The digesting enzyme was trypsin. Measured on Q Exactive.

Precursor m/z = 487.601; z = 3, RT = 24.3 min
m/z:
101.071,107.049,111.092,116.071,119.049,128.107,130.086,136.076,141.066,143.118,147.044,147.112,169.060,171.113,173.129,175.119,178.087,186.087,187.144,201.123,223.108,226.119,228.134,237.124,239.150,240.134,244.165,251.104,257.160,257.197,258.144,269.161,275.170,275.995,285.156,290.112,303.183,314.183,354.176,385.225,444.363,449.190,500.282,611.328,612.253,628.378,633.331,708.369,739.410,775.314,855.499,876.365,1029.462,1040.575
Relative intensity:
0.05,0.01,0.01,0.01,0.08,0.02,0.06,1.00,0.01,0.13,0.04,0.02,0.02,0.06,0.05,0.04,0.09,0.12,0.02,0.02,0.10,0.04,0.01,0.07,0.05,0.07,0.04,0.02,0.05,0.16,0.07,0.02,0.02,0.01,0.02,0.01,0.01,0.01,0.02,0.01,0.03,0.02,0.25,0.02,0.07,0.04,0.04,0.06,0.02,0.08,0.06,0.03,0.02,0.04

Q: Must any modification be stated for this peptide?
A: None to report.

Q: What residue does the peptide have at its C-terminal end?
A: Lysine (K)

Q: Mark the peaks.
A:
147.11 y1 +K
275.17 y2 +Q
500.28 y4 +PQ
628.38 y5 +K
855.50 y7 +VQ
1040.58 y9 +GQ
385.23 y10(3+) +I
251.10 b2 +YS
130.09 y1-NH3
257.16 y2-H2O
258.14 y2-NH3
739.41 y6-NH3
290.11 b3-H2O
223.11 a2
143.12 GI-CO internal
171.11 GI internal
186.09 GQ internal
226.12 PQ internal
228.13 QV internal
285.16 GQV internal
354.18 PQQ internal
101.07 immonium Q
136.08 immonium Y

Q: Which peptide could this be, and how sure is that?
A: YSGIGQVQKPQQK, probability 99%